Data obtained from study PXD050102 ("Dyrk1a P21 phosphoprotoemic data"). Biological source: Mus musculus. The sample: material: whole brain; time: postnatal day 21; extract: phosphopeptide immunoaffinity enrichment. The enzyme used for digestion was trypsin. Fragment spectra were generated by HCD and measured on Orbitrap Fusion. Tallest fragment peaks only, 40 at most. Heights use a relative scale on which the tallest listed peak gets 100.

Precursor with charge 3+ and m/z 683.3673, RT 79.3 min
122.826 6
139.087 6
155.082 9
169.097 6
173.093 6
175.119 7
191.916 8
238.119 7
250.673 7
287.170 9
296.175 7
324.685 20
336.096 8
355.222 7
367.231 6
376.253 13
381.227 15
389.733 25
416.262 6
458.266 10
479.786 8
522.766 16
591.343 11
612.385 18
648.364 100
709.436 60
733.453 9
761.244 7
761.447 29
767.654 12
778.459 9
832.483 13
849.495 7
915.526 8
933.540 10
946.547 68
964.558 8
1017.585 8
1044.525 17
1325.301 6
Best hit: [TMTpro]-ASQGLATAPAS[Phospho]PPVLQR
Est. probability: 0.99
Modified residues: a TMTpro tag on the N-terminus and phosphorylation on S11
Chemical formula: C80[13C]7H148N23[15N]2O29P
Calculated monoisotopic mass: 2047.0788 Da
Matched intensity: 77%
Backbone bonds with an ion: 11 of 16
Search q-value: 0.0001
From protein: Apical junction component 1 homolog (Ajm1, A2AJA9)
Location: 99-115
Stretches of unproven order: S2-Q3, P9-S11, P13-V14, L15-Q16
Peak labels:
122.826 6 ?
139.087 6 ?
155.082 9 internal-AT-H2O
169.097 6 internal-AP
173.093 6 internal-AT
175.119 7 y1
191.916 8 ?
238.119 7 ?
250.673 7 ?
287.170 9 ?
296.175 7 ?
324.685 20 ?
336.096 8 internal-PAS[Phospho]
355.222 7 y6 2+
367.231 6 ?
376.253 13 b1
381.227 15 ?
389.733 25 y7-H3PO4 2+
416.262 6 y3
458.266 10 ?
479.786 8 ?
522.766 16 y9 2+
591.343 11 b3
612.385 18 y5
648.364 100 b4
709.436 60 y6
733.453 9 a5
761.244 7 ?
761.447 29 b5
767.654 12 ?
778.459 9 y7-H3PO4
832.483 13 b6
849.495 7 y8-H3PO4
915.526 8 b7-H2O
933.540 10 b7
946.547 68 y9-H3PO4
964.558 8 ?
1017.585 8 y10-H3PO4
1044.525 17 y9
1325.301 6 ?